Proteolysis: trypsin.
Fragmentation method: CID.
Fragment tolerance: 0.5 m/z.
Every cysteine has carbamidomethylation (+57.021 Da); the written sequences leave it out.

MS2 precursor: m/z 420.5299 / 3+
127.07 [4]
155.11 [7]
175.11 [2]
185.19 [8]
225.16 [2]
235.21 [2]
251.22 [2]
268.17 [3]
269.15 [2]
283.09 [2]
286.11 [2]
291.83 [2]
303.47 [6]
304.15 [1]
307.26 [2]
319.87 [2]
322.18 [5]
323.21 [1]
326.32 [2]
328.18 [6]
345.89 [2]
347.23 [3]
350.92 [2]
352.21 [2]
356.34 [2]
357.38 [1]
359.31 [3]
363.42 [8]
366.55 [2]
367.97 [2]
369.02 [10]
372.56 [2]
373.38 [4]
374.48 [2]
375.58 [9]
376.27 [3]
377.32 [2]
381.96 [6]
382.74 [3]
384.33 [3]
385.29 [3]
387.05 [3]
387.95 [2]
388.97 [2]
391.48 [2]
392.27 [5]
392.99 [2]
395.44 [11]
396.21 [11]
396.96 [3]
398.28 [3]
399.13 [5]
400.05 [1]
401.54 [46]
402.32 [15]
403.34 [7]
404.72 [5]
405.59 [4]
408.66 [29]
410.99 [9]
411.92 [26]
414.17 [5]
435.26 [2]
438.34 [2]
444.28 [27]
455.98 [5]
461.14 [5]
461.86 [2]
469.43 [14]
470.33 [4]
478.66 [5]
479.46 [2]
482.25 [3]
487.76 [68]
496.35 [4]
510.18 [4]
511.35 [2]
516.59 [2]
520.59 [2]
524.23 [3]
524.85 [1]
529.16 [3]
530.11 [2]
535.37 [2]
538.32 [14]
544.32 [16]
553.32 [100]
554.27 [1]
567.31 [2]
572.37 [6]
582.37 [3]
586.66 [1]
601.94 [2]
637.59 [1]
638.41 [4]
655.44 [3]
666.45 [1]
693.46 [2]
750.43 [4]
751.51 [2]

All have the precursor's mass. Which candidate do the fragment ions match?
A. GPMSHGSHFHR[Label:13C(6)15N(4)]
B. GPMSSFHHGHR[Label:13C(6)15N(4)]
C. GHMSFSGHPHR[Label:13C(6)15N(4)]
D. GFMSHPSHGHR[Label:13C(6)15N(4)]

A, namely GPMSHGSHFHR[Label:13C(6)15N(4)]. b and y ions matched to peaks: 20 for A, 13 for B, 9 for C and 8 for D.

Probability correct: 99%
Labelled peaks: 155.11 [b2] | 185.19 [y1] | 322.18 [y2] | 363.42 [y9-H2O+++] | 375.58 [y6++] | 396.21 [b8++] | 401.54 [y10+++] | 444.28 [y7++] | 469.43 [y3] | 470.33 [y3 isotope] | 487.76 [y8++] | 510.18 [b5] | 511.35 [b5 isotope] | 538.32 [b10++] | 544.32 [y9-H2O++] | 553.32 [y9++] | 750.43 [y6] | 751.51 [y6 isotope]